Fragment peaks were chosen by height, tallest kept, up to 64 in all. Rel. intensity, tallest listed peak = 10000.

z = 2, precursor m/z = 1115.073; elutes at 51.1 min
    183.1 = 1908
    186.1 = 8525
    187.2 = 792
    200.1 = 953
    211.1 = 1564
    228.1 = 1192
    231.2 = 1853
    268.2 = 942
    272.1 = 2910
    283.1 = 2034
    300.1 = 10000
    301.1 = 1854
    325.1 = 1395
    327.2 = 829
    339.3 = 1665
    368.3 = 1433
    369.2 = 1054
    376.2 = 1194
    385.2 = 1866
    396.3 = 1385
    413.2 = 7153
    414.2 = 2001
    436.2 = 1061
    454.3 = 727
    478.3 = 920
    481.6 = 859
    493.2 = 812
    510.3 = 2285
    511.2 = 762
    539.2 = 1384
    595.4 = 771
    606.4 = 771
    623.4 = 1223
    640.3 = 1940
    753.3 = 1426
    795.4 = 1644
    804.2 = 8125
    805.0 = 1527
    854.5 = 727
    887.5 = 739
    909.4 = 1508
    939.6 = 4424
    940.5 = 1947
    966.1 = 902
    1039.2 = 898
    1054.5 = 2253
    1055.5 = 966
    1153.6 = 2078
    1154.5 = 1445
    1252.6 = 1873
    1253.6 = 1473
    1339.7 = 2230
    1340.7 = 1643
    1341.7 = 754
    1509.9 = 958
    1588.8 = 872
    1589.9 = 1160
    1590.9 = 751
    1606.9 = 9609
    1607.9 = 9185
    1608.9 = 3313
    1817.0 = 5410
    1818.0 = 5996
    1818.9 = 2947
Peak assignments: {"376.2": "y3", "539.2": "y4", "640.3": "y5", "753.3": "y6", "939.6": "y8", "1054.5": "y9", "1153.6": "y10", "1252.6": "y11", "1339.7": "y12", "1509.9": "y14", "1606.9": "y15", "804.2": "y15++", "1817.0": "y17", "186.1": "b2", "300.1": "b3", "413.2": "b4", "510.3": "b5", "623.4": "b6", "1589.9": "b16", "1588.8": "y15-H2O", "283.1": "b3-NH3", "396.3": "b4-NH3", "493.2": "b5-NH3", "606.4": "b6-NH3", "272.1": "a3", "385.2": "a4", "595.4": "a6", "414.2": "b4 13C", "511.2": "b5 13C", "940.5": "y8 13C", "1055.5": "y9 13C", "1154.5": "y10 13C", "1253.6": "y11 13C", "1340.7": "y12 13C", "1590.9": "b16 13C", "1607.9": "y15 13C", "1818.0": "y17 13C"}
Leading candidate: NANLPLPGLSVVDGELTYNDK
Confidence: firm, 99%
Molecular formula: C98H157N25O34
Theoretical neutral mass: 2228.1325 Da
Bond coverage: 15 of 20
Organism: Ruminiclostridium cellulolyticum
Order not shown by the fragments: N1-A2, G8-L9, G14-E15, N19-K21

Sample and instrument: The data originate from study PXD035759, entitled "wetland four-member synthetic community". Sample conditions: organism: Ruminiclostridium cellulolyticum + Desulfovibrio vulgaris + Methanospirillum hungatei + Methanosaeta concilii; strain: H10 + Hildenborough + JF-1 + GP6; material: cells (quad-culture cell pellet); medium: modified VM medium with 10 g/L cellulose. Peptides were generated by digestion with trypsin. Which instrument and fragmentation? LTQ Orbitrap Elite and HCD. Fragment tolerance: 0.5 m/z.